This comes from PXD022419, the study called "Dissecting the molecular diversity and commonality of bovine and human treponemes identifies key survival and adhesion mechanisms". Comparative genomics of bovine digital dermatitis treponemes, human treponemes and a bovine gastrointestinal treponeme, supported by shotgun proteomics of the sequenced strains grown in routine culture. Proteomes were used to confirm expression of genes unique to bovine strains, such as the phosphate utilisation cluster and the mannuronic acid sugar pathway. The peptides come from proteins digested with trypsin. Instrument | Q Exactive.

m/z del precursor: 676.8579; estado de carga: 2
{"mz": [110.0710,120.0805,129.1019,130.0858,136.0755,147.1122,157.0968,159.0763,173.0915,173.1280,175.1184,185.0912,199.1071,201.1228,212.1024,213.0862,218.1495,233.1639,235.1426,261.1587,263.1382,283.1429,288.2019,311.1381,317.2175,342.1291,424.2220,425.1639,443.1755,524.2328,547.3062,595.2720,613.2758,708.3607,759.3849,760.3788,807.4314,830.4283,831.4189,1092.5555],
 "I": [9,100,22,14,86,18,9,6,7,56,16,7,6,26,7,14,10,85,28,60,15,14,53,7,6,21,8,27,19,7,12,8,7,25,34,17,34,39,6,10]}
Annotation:
y1	147.1122
y2	218.1495
y3	317.2175
y5	547.3062
y7	759.3849
y8	830.4283
y10	1092.5555
b2	261.1587
b3	424.2220
y1-H2O	129.1019
y1-NH3	130.0858
y2-NH3	201.1228
a2	233.1639
internal-PD-CO	185.0912
internal-PD	213.0862
internal-YV-CO	235.1426
internal-YV	263.1382
internal-FY-CO	283.1429
internal-FY	311.1381
internal-PDE	342.1291
internal-PDET	443.1755
Imm-F	120.0805
Imm-Y	136.0755
Top candidate: LFYVAPDETVAK (0.99)
Mods: none
Molecular formula: C64H97N13O19
Error: -0.8 ppm
Bond coverage: 8 of 11
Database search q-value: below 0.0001